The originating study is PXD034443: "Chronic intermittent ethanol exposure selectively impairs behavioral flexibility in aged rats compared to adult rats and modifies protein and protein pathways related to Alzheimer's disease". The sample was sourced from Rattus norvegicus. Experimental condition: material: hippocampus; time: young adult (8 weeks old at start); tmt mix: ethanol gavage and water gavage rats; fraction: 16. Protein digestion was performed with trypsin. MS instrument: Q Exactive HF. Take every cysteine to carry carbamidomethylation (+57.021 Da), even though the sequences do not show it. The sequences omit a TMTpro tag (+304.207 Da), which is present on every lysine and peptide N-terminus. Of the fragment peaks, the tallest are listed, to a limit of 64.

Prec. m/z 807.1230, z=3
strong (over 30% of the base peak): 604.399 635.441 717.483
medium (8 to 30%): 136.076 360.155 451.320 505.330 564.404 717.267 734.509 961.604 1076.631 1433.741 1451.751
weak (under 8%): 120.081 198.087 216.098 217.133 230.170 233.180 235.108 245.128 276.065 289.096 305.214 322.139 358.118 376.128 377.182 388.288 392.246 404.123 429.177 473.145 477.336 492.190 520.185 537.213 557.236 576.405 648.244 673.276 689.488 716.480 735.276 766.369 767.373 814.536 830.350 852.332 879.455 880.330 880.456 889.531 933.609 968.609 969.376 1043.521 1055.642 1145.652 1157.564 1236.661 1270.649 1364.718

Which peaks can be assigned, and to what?
120.081,imm(F)
136.076,imm(Y)
198.087,internal QS-H2O
216.098,internal QS
217.133,internal PF-CO
235.108,internal YA
245.128,internal PF
276.065,internal DC
289.096,internal CQ
305.214,intact tag
322.139,internal SYA
358.118,internal CQS-H2O
360.155,internal PFD
376.128,internal CQS
392.246,b1
404.123,internal DCQ
451.320,y1
477.336,a2
505.330,b2
520.185,internal PFDC
564.404,y2
576.405,a3
604.399,b3
635.441,y3
648.244,internal PFDCQ
689.488,a4
717.483,b4
734.509,y4
735.276,internal PFDCQS
814.536,b5
933.609,a6
961.604,b6
968.609,y6
1055.642,y7
1076.631,b7
1236.661,b8
1364.718,b9
1433.741,b10-H2O
1451.751,b10

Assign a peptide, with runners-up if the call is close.
* SIVLPFDCQSYAVALK	99%

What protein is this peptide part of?
Glutamate carboxypeptidase 2 (Folh1, P70627), residues 592 to 607.

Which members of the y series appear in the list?
y1, y2, y3, y4, y6 and y7.

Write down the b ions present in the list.
b1, b2, b3, b4, b5, b6, b7, b8, b9 and b10.

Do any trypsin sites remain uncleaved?
No missed cleavages.